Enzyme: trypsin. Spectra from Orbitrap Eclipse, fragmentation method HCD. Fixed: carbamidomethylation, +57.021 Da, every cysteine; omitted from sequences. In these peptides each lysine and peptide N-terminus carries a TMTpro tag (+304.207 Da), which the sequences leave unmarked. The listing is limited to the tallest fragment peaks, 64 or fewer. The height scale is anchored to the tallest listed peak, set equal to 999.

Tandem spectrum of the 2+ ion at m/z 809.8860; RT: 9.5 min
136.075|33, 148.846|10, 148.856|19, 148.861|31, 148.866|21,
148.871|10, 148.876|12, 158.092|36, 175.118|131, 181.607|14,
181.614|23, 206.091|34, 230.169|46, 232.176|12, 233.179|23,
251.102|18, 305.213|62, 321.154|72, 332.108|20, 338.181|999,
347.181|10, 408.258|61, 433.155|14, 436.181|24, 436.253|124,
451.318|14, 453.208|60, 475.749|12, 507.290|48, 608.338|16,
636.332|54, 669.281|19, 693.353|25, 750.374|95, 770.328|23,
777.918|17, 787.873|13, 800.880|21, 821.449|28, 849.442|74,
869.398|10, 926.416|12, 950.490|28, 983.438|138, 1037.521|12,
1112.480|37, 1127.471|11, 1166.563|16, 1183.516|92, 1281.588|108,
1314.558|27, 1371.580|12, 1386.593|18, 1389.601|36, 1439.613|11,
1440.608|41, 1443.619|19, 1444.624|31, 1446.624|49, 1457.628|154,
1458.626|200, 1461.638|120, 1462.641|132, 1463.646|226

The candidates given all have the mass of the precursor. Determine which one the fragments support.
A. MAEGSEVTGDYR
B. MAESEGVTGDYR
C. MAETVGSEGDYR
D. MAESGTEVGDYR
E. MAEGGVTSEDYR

Answer: E, MAEGGVTSEDYR. Matching the b and y ions to the spectrum gives 13 for A, 11 for B, 11 for C, 11 for D and 20 for E.

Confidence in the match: very strong
What each peak is: immonium Y 136.075 | y1-NH3 158.092 | y1 175.118 | cleaved tag 305.213 | y2-NH3 321.154 | int(SED) 332.108 | y2 338.181 | a1 408.258 | int(TSED) 433.155 | y3-NH3 436.181 | b1 436.253 | y3 453.208 | b2 507.290 | a3 608.338 | b3 636.332 | y5 669.281 | b4 693.353 | b5 750.374 | y6 770.328 | precursor-H2O²⁺ 800.880 | a6 821.449 | b6 849.442 | y7 869.398 | y8 926.416 | b7 950.490 | y9 983.438 | b8 1037.521 | y10 1112.480 | b9 1166.563 | y11 1183.516 | b10 1281.588